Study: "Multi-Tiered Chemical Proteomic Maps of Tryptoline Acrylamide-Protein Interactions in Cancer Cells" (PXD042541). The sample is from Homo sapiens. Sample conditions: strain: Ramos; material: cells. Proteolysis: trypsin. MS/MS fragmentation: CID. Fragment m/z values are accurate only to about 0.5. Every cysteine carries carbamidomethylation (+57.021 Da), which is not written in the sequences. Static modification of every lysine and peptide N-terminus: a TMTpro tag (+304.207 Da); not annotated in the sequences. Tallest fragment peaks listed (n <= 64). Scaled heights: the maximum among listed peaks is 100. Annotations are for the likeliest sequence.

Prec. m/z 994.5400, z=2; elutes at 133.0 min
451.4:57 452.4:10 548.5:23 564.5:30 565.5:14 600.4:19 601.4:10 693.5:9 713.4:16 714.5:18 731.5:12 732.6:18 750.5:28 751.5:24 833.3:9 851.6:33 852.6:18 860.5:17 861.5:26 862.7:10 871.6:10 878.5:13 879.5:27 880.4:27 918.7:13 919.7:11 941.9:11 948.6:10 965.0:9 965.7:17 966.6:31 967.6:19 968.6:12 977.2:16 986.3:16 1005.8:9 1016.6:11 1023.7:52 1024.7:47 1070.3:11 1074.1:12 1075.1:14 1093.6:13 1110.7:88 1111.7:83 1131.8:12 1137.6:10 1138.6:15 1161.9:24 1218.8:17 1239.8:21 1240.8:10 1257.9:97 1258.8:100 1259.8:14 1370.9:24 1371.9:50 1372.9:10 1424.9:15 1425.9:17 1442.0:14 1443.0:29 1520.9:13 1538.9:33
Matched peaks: [(1110.7, "b6"), (451.4, "y1"), (1023.7, "b5"), (564.5, "b2"), (750.5, "b3"), (1239.8, "b7"), (732.6, "b3-18"), (965.7, "y6"), (1424.9, "y9"), (565.5, "b2 isotope"), (1520.9, "b10-17"), (878.5, "y5"), (452.4, "y1 isotope"), (1240.8, "b7 isotope")]
ID: VCWCLSENIAK
Confidence in the match: 95%
Error: +6.9 ppm | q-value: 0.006 | Protein: Regulator of G-protein signaling 3 (RGS3, P49796) | Order not fixed by the main ion series: V1-C2, C4-L5, N8-A10